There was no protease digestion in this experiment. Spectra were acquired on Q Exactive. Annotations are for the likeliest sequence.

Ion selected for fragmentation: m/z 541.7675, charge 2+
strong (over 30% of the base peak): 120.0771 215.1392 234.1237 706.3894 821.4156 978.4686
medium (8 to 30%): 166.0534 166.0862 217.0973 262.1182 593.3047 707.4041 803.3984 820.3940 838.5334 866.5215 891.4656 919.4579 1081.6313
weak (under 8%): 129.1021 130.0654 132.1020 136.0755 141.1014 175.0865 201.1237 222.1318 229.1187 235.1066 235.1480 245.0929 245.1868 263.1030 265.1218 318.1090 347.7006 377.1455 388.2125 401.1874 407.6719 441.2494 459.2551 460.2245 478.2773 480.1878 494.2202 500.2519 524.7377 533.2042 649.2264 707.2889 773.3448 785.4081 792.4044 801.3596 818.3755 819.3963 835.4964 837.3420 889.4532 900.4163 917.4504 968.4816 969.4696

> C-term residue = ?
It is phenylalanine (F).

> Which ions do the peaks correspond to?
166.09 -> y1 +F, 478.28 -> y4 +RGV, 593.30 -> y5 +D, 706.39 -> y6 +L, 821.42 -> y7 +D, 968.48 -> y8 +F, 262.12 -> b2 +NF, 377.15 -> b3 +D, 818.38 -> b7, 917.45 -> b8 +V, 803.40 -> y7-H2O, 245.09 -> b2-NH3, 801.36 -> b7-NH3, 900.42 -> b8-NH3, 234.12 -> a2, 889.45 -> a8, 201.12 -> internal DL-CO, 229.12 -> internal DL, 235.11 -> internal FD-CO, 263.10 -> internal FD

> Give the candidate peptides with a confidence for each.
NFDLDRGVF (firm)

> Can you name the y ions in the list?
y1, y4, y5, y6, y7 and y8.

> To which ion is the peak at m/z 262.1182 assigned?
Peak m/z 262.1182 -> b2: the first 2 residues (NF), charge 1+.

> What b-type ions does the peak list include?
b2, b3, b7 and b8.

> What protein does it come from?
E3 ubiquitin-protein ligase MGRN1 (MGRN1, O60291), residues 189 to 197.